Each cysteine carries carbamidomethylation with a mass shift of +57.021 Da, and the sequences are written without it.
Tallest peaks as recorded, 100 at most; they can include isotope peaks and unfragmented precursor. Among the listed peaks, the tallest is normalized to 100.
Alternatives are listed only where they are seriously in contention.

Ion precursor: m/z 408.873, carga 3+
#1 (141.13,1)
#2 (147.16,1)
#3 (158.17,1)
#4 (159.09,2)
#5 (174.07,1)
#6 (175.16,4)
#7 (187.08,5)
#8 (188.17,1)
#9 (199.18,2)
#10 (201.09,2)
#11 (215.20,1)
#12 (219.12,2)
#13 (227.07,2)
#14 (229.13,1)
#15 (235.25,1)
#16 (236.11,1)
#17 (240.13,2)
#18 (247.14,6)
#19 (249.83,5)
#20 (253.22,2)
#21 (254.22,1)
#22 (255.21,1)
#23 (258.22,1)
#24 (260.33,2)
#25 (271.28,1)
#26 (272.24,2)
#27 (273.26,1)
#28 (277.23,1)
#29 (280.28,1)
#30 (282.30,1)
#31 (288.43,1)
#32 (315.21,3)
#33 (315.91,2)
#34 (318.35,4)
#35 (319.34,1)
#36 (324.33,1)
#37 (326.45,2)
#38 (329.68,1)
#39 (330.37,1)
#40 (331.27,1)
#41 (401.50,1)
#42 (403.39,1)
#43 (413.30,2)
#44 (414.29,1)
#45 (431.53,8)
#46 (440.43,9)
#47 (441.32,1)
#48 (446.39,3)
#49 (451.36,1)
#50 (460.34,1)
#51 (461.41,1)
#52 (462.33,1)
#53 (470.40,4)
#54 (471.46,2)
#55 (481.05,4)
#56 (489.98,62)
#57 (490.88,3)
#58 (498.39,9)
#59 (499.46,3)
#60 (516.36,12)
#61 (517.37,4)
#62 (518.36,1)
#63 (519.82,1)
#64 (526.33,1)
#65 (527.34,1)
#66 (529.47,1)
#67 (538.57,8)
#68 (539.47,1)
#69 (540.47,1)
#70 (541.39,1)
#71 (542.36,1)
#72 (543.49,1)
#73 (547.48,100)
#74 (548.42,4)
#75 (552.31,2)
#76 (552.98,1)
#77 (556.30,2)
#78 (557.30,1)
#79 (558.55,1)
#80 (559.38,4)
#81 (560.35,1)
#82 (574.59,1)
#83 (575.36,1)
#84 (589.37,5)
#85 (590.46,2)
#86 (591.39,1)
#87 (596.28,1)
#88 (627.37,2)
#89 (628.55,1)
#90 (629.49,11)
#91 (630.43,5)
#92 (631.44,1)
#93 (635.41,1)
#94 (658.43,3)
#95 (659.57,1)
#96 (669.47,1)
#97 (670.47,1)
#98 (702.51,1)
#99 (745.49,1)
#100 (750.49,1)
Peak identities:
175.16	y1 +R
498.39	y4 +PLI
249.83	y4++
440.43	y7++ +EDH
489.98	y8++ +V
547.48	y9++ +D
247.14	b2 +MD
538.57	y9-H2O++
219.12	a2
499.46	y4 13C
Best candidate: MDVEDHPLIR
Confidence: 99%
Formula: C52H85N15O17S
Monoisotopic mass: 1223.5969 Da
Cleavages seen: 5 of 9
Observed mass: 1223.597 Da

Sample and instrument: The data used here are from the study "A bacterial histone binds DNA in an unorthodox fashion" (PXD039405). The sample: organism: Bdellovibrio bacteriovorus; material: cells; extract: sucrose gradient top fraction (soluble cytosolic proteins); method: LTQ Orbitrap Velos, CID, 120 min stepped gradient. The protein sample was treated with trypsin for digestion. Spectra were acquired by CID fragmentation. Fragment masses are of low resolution, good to about 0.5 m/z.